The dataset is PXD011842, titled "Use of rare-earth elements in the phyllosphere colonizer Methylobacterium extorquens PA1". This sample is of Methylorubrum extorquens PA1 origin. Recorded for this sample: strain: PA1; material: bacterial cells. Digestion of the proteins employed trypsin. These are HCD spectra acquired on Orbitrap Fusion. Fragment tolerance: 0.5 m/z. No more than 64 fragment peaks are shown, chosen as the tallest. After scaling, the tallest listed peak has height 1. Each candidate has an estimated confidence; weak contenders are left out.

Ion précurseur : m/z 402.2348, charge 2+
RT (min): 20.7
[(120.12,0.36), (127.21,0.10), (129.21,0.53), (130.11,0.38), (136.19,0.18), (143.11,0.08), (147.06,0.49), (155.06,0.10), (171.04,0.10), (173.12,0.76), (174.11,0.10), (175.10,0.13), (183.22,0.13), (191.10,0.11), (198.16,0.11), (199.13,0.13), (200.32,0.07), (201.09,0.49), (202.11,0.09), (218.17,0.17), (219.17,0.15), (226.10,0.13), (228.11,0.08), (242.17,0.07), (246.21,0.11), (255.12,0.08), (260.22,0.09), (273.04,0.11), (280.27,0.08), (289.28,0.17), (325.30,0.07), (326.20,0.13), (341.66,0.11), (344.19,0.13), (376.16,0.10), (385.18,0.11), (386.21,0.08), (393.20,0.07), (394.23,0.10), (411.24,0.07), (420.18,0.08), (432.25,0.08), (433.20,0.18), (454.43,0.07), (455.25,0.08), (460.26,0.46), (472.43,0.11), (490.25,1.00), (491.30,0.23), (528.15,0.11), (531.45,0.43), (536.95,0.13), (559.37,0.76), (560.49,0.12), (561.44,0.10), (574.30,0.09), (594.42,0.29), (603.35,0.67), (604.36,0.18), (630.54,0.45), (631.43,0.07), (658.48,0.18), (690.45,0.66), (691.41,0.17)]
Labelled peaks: 147.06 is y1 +K; 218.17 is y2 +A; 289.28 is y3 +A; 376.16 is y4 +S; 433.20 is y5 +G; 490.25 is y6 +G; 603.35 is y7 +L; 690.45 is y8 +S; 201.09 is b2 +IS; 411.24 is b5-NH3; 173.12 is a2; 393.20 is precursor-H2O²⁺; 491.30 is y6+i; 604.36 is y7+i; 691.41 is y8+i
What it could be: {"ISLGGSAAK": 0.99}
Modified residues: none
Error: +0.2 ppm
Intensity explained: 41%
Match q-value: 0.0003